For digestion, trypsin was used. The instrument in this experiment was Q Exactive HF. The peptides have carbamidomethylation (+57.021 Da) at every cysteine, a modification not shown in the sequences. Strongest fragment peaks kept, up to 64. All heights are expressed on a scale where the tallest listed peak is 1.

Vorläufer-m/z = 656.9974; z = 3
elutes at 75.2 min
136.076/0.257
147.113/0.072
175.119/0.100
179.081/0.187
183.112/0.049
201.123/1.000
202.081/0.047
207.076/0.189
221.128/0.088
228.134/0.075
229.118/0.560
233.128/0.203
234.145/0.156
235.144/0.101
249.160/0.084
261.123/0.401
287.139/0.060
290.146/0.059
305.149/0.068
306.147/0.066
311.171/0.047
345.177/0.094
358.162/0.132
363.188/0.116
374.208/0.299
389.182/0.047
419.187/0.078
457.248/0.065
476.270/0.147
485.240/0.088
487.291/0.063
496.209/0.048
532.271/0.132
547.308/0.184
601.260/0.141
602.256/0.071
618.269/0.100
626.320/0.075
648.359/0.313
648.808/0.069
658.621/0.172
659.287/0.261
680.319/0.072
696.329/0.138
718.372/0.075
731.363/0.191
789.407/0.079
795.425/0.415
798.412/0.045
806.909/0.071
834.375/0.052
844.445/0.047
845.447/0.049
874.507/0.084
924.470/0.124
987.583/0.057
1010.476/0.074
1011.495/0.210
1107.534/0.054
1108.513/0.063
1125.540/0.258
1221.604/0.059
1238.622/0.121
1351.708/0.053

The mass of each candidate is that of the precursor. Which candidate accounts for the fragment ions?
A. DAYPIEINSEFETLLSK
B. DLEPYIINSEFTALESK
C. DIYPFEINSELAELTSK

DLEPYIINSEFTALESK (B). In terms of matched b and y ions, the counts are 2 for A, 17 for B and 5 for C.

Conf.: 99%
Identified fragments: 147.113 y_1 | 234.145 y_2 | 363.188 y_3 | 476.270 y_4 | 547.308 y_5 | 648.359 y_6 | 795.425 y_7 | 924.470 y_8 | 1011.495 y_9 | 1125.540 y_10 | 1238.622 y_11 | 1351.708 y_12 | 229.118 b_2 | 358.162 b_3 | 618.269 b_5 | 731.363 b_6 | 844.445 b_7 | 345.177 y_3-H2O | 1107.534 y_10-H2O | 1108.513 y_10-NH3 | 1221.604 y_11-NH3 | 201.123 a_2 | 202.081 int(NS) | 228.134 int(IN) | 233.128 int(PY-CO) | 261.123 int(PY) | 374.208 int(PYI) | 487.291 int(PYII) | 136.076 immonium Y | 845.447 b_7+i